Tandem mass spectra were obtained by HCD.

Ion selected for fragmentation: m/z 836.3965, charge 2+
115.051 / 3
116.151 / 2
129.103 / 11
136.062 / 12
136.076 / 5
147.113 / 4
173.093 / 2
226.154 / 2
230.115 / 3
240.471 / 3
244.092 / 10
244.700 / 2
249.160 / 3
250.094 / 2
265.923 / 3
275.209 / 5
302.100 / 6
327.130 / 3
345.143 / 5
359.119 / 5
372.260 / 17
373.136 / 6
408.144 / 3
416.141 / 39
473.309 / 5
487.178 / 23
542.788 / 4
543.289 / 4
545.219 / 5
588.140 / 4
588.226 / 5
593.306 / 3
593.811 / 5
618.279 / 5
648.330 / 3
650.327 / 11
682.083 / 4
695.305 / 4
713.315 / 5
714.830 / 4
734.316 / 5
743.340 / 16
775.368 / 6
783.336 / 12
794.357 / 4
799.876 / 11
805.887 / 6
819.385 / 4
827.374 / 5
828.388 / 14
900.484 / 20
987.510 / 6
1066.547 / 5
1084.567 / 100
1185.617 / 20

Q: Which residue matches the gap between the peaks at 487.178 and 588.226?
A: That is a gap of 101.048, so it matches threonine (T) (residue mass 101.048).

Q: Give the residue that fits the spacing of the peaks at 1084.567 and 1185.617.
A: Observed difference: 101.050. Matching residue: threonine (T). Residue mass: 101.048.

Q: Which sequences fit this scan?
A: (+43.01)-AEDGATPSPSNETPKK
ID confidence: 0.99
Not ruled out: none found

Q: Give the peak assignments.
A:
m/z 147.11: y1
m/z 275.21: y2
m/z 372.26: y3
m/z 473.31: y4
m/z 900.48: y8
m/z 987.51: y9
m/z 1084.57: y10
m/z 542.79: y10 2+
m/z 1185.62: y11
m/z 593.31: y11 2+
m/z 115.05: b1
m/z 244.09: b2
m/z 359.12: b3
m/z 416.14: b4
m/z 487.18: b5
m/z 588.23: b6
m/z 129.10: y1-H2O
m/z 1066.55: y10-H2O
m/z 648.33: y13-H2O 2+
m/z 173.09: int AT
m/z 226.15: int PK
m/z 230.12: int GAT
m/z 302.10: int EDG
m/z 327.13: int NET-H2O
m/z 345.14: int NET
m/z 373.14: int EDGA
m/z 543.29: y10 2+ isotope

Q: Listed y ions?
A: y1, y2, y3, y4, y8, y9, y10 and y11.

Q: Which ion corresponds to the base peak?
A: The peak at m/z 1084.567 is assigned to y10, which represents the last 10 residues (PSPSNETPKK), charge 1+.

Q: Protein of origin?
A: Myristoylated alanine-rich C-kinase substrate (MARCKS, P29966), residues 138 to 153.